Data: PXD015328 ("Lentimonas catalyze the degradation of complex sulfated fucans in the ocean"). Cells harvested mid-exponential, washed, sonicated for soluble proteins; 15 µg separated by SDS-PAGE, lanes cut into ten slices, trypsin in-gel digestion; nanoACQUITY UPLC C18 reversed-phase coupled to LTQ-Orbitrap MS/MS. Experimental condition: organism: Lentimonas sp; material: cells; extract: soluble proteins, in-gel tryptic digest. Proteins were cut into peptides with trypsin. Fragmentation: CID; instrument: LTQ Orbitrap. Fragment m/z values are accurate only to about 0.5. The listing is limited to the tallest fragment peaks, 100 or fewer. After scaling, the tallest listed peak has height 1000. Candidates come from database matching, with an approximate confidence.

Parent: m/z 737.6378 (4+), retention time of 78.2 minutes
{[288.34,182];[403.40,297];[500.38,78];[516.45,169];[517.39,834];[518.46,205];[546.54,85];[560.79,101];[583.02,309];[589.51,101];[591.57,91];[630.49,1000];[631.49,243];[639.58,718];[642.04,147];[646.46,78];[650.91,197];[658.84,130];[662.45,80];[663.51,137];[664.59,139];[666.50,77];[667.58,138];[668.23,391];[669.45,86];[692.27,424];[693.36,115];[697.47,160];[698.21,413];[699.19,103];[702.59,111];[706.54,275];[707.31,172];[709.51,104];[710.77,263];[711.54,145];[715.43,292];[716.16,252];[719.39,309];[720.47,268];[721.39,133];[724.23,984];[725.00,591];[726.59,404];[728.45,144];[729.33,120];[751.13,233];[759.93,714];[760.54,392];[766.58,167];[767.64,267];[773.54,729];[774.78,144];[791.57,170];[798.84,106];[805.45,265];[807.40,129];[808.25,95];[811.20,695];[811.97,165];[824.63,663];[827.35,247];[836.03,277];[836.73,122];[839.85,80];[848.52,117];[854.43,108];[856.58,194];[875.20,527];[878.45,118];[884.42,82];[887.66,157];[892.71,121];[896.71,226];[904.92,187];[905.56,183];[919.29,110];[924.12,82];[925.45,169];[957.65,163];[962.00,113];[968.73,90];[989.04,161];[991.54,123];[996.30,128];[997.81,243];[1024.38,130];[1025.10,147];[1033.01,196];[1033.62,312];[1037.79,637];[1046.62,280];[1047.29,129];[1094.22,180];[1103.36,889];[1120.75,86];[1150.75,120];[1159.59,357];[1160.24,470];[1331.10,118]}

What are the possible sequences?
SSIQHAGAPWELGLAETNQTLLLNDLR, probability 0.99

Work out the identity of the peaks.
630.49 y(5); 724.23 b(14)(2+); 1103.36 b(21)(2+); 517.39 y(4); 639.58 b(12)(2+); 759.93 b(15)(2+); 824.63 b(16)(2+); 1037.79 b(20)-18(2+); 875.20 b(17)(2+); 668.23 b(13)(2+); 1159.59 b(22)(2+); 583.02 b(11)(2+); 403.40 y(3); 1046.62 b(20)(2+); 836.03 y(15)(2+); 631.49 y(5) 13C; 751.13 y(13)(2+) or b(15)-18(2+); 856.58 y(7); 288.34 y(2) or b(3); 957.65 y(8); 663.51 b(7)-18; 996.30 b(19)(2+); 892.71 y(16)(2+); 1331.10 y(24)(2+) or b(25)(2+); 500.38 y(4)-17

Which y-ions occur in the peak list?
y3, y4, y5, y7, y8, y15 and y16.

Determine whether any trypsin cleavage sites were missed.
No missed cleavages.

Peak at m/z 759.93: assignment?
m/z 759.93 is b(15)(2+): the first 15 residues (SSIQHAGAPWELGLA), charge 2+.